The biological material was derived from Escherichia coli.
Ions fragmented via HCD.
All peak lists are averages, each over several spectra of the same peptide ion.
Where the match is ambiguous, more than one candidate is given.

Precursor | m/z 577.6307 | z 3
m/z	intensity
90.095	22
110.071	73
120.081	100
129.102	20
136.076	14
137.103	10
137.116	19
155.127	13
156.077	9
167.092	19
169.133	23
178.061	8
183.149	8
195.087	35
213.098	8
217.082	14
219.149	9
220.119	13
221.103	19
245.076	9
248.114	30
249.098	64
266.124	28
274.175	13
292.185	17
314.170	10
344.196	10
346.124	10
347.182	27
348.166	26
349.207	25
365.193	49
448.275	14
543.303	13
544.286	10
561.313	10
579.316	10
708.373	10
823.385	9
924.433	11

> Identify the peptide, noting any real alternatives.
QHVPVFVTDEMVGHK[Label:13C(6)15N(2)]
Certainty: confident
Other possibilities: none

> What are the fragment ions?
155.127	y1
292.185	y2
349.207	y3
448.275	y4
579.316	y5
823.385	y7
924.433	y8
266.124	b2
365.193	b3
561.313	b5
137.116	y1-H2O
274.175	y2-H2O
248.114	b2-H2O
249.098	b2-NH3
347.182	b3-H2O
348.166	b3-NH3
543.303	b5-H2O
544.286	b5-NH3
167.092	int(GH-CO)
195.087	int(GH)
217.082	int(TD)
245.076	int(DE)
344.196	int(PVF)
346.124	int(TDE)
110.071	imm H
120.081	imm F

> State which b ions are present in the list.
b2, b3 and b5.

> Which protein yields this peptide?
Small ribosomal subunit protein uS19 (rpsS, P0A7U3), residues 56 to 70.